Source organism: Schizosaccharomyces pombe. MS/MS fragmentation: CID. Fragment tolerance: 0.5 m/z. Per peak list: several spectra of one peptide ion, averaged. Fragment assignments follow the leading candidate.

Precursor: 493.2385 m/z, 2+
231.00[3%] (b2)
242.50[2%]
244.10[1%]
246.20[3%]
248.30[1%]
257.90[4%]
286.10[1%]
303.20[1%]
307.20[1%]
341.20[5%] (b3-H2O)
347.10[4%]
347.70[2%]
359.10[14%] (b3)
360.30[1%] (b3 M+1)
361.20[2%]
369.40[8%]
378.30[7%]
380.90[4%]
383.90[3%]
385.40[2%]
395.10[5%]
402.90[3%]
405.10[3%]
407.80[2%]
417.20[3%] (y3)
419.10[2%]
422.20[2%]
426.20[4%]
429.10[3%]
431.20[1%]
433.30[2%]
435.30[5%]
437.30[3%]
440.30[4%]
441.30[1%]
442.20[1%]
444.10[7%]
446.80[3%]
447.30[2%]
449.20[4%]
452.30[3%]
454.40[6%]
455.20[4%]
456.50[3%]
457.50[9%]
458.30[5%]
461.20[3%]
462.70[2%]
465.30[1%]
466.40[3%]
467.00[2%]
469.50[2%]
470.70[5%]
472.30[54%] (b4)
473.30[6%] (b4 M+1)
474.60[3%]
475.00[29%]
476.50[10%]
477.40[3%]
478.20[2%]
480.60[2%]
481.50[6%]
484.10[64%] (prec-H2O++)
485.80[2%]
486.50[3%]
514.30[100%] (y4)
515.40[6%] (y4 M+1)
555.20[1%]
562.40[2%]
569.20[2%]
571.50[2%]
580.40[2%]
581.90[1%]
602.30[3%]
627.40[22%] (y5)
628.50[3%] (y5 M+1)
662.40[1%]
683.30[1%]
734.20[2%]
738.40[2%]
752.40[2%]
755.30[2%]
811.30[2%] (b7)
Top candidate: DDQLPNQR
Reliability: 99%
Not ruled out: none close
Modifications: none
Chemical formula: C39H64N14O16
Cleavages seen: 5 of 7
Protein match: SAGA complex/transcription factor TFIID complex subunit Taf6 (taf6, O74462)
Residues: 409-416